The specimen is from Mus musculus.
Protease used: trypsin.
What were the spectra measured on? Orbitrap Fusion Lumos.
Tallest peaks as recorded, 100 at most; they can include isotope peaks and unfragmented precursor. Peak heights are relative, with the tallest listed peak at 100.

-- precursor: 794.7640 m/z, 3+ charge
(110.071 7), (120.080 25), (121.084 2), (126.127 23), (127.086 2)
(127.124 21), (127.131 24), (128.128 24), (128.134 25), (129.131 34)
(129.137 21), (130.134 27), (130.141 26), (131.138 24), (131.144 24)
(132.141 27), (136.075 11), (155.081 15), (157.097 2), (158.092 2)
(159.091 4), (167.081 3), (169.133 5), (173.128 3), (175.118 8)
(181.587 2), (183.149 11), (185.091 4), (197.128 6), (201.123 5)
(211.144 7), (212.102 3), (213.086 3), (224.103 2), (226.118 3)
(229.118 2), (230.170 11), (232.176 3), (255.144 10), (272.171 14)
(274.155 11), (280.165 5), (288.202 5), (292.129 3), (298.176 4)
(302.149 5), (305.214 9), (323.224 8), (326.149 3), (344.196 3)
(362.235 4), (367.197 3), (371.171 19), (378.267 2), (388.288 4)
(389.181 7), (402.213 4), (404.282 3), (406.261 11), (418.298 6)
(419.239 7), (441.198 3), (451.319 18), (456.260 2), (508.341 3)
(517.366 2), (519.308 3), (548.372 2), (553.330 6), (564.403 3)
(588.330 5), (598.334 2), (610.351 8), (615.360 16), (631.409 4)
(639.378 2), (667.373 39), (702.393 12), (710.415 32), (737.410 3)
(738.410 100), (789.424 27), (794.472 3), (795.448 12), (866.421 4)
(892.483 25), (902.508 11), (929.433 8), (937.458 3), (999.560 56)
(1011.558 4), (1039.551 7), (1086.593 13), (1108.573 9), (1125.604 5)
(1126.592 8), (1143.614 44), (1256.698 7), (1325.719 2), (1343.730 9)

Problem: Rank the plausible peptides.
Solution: [TMTpro]-TFGGAPGFSLGSPLSSPVFPR (near certain)

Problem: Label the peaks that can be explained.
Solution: imm. F = 120.080, imm. F isotope = 121.084, reporter ion = 126.127, PG-CO internal = 127.086, reporter ion = 127.124, reporter ion = 127.131, reporter ion = 128.128, reporter ion = 128.134, reporter ion = 129.131, reporter ion = 129.137, reporter ion = 130.134, reporter ion = 130.141, reporter ion = 131.138, reporter ion = 131.144, reporter ion = 132.141, PG internal = 155.081, SP-CO internal = 157.097, y1-NH3 = 158.092, SP-H2O internal = 167.081, PV-CO internal = 169.133, SL-CO internal = 173.128, y1 = 175.118, PL-CO internal = 183.149, SP internal = 185.091, PV internal = 197.128, SL internal = 201.123, PL internal = 211.144, GAP internal = 226.118, y2-NH3 = 255.144, y2 = 272.171, SPL-H2O internal = 280.165, GFS internal = 292.129, SPL internal = 298.176, PGF internal = 302.149, cleaved tag = 305.214, PVF internal = 344.196, a1 = 378.267, PGFS internal = 389.181, y3-NH3 = 402.213, b1 = 406.261, y3 = 419.239, b2 = 553.330, y5-NH3 = 598.334, b3 = 610.351, y5 = 615.360, a4 = 639.378, b4 = 667.373, y6 = 702.393, a5 = 710.415, b5 = 738.410, y7 = 789.424, b7 = 892.483, y8 = 902.508, y9 = 999.560, a8 = 1011.558, b8 = 1039.551, y10 = 1086.593, b9-H2O = 1108.573, y11-H2O = 1125.604, b9 = 1126.592, y11 = 1143.614, y12 = 1256.698, y13-H2O = 1325.719, y13 = 1343.730